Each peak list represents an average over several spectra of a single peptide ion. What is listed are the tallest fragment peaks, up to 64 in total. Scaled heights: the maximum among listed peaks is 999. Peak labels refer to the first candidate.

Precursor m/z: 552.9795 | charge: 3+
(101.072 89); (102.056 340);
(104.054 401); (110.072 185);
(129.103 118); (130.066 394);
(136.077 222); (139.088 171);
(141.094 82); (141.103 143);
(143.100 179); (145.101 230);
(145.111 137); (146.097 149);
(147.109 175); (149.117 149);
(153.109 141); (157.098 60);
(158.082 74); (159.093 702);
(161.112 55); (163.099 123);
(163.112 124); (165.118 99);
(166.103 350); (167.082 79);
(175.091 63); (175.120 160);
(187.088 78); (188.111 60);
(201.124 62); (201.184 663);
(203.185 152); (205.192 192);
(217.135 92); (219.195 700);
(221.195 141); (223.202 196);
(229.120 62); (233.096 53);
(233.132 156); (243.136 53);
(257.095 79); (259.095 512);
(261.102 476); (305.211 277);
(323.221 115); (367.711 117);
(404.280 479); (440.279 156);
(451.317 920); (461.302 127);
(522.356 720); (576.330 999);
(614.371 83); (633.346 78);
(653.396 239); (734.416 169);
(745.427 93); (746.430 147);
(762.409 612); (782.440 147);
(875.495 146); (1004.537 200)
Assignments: 451.317 [y1]; 522.356 [y2]; 653.396 [y3]; 782.440 [y4]; 404.280 [b1]; 461.302 [b2]; 576.330 [b3]; 762.409 [b4]; 875.495 [b5]; 1004.537 [b6]; 734.416 [a4]; 102.056 [immonium E]; 104.054 [immonium M]; 159.093 [immonium W]; 305.211 [tag ion]
Peptide call: [iTRAQ8plex]-VGDWLEMAK[iTRAQ8plex] [99%]
Modified residues: an iTRAQ 8-plex tag on the N-terminus and an iTRAQ 8-plex tag on K9
Formula: C61[13C]14H121N17[15N]2O20S
Calculated monoisotopic mass: 1655.9166 Da
Share of listed intensity explained: 44%
Bonds covered: 8 of 8

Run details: Organism: Escherichia coli. Acquired with HCD fragmentation.